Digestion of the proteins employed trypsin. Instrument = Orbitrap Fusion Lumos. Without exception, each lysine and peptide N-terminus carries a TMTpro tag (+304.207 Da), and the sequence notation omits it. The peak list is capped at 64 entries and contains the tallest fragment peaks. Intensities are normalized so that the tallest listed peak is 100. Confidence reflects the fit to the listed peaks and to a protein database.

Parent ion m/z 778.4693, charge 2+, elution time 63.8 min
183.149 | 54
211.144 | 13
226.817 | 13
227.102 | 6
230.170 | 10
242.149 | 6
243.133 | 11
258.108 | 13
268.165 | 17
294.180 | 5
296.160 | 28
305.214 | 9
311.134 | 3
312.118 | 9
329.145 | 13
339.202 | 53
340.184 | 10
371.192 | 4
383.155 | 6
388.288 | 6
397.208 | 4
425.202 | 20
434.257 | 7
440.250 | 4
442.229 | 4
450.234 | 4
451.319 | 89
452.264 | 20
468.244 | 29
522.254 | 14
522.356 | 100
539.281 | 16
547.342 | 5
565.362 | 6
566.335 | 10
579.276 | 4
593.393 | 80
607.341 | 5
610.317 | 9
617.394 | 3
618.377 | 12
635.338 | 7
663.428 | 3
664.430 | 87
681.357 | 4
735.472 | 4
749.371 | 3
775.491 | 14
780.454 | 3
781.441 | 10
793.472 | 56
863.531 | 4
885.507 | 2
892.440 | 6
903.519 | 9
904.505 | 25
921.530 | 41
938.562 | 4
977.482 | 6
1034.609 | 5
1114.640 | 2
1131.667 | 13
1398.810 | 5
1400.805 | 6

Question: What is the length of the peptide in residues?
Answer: 8 residues long.

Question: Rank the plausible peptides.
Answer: Q(deam)LAYPINK (confident)

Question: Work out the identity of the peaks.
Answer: 305.214 (cleaved tag), 434.257 (b1), 451.319 (y1), 547.342 (b2), 565.362 (y2), 618.377 (b3), 775.491 (y4), 781.441 (b4), 921.530 (y5-NH3), 938.562 (y5)

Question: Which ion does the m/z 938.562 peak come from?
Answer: That peak, m/z 938.562, is y5: the last 5 residues (YPINK), charge 1+.